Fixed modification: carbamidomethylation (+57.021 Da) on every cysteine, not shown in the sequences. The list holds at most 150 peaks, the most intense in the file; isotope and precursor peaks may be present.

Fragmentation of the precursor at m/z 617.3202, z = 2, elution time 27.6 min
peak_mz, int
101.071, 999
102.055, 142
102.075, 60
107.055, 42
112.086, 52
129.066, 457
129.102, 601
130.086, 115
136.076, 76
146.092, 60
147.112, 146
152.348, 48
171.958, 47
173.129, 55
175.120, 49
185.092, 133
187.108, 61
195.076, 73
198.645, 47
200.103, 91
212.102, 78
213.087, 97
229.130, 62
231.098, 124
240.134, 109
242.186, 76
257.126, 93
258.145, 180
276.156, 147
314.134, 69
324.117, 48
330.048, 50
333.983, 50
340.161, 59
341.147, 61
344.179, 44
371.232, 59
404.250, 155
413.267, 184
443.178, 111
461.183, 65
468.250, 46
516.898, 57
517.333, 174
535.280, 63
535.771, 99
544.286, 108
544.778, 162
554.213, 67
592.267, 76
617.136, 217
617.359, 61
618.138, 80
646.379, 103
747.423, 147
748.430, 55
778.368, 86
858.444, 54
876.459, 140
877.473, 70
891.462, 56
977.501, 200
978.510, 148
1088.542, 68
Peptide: GAQTETELKEK
Estimated confidence: 99%
Modified residues: none | Elemental formula: C51H88N14O21 | Bond coverage: 9 of 10 | Measured neutral mass: 1232.626 Da | Stretches of unproven order: G1-A2
Peak assignments: 101.071 = a2 | 102.055 = immonium E | 102.075 = a2 M+1 | 129.066 = b2 | 129.102 = y1-H2O | 130.086 = y1-NH3 | 147.112 = y1 | 200.103 = int(AQ) | 213.087 = int(TE-H2O) | 229.130 = a3 | 231.098 = int(TE) | 242.186 = int(LK) | 257.126 = b3 | 258.145 = y2-H2O | 276.156 = y2 | 340.161 = b4-H2O | 341.147 = b4-NH3 | 344.179 = int(TEL) | 404.250 = y3 | 461.183 = int(TETE) | 517.333 = y4 | 544.286 = y9-H2O 2+ | 544.778 = y9-NH3 2+ | 646.379 = y5 | 747.423 = y6 | 748.430 = y6 M+1 | 858.444 = y7-H2O | 876.459 = y7 | 977.501 = y8 | 978.510 = y8 M+1 | 1088.542 = y9-NH3

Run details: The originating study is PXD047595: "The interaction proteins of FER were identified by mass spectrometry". In terms of species, the sample is from Arabidopsis thaliana. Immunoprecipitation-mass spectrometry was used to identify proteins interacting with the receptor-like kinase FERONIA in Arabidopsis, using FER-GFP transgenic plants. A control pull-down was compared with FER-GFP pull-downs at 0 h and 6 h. The digest was prepared with trypsin. Spectra were acquired by HCD fragmentation; the instrument was Q Exactive Plus.